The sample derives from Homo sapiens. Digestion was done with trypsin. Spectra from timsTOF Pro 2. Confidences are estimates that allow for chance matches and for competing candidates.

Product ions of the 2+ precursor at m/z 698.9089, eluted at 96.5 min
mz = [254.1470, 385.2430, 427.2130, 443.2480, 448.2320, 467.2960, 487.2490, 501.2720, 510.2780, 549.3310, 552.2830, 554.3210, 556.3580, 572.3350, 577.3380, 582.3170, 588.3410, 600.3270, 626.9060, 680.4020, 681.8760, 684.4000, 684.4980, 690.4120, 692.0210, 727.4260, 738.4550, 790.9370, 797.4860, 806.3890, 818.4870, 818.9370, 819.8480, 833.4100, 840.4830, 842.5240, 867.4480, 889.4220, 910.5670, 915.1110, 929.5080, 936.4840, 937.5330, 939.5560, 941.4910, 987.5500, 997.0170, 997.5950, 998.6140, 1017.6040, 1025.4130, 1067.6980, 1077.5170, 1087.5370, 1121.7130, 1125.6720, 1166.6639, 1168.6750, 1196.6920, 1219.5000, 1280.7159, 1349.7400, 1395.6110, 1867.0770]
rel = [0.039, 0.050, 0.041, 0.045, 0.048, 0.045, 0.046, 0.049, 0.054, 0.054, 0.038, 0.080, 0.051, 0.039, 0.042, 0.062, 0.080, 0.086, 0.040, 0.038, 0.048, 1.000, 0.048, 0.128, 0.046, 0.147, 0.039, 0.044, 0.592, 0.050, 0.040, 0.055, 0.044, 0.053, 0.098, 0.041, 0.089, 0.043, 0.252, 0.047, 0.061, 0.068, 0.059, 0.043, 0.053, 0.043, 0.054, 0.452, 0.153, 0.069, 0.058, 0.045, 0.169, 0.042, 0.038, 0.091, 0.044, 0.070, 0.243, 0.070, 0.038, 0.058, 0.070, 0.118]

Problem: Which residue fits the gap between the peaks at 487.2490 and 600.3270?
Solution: A residue mass of 113.0841, that of leucine or isoleucine (L/I), matches the observed gap of 113.0780.

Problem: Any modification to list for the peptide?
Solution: No, none.

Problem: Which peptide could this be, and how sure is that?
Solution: VTAQSIIPGILER
Assignment confidence: firm

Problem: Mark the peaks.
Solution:
* 254.1470 = b3-H2O+
* 487.2490 = b5+
* 554.3210 = y10-H2O++
* 572.3350 = a6+
* 582.3170 = b6-H2O+
* 600.3270 = b6+
* 684.4000 = y6+
* 797.4860 = y7+
* 910.5670 = y8+
* 997.5950 = y9+
* 1125.6720 = y10+
* 1196.6920 = y11+
* 1280.7159 = y12-NH3+

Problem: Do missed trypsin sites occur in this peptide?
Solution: None.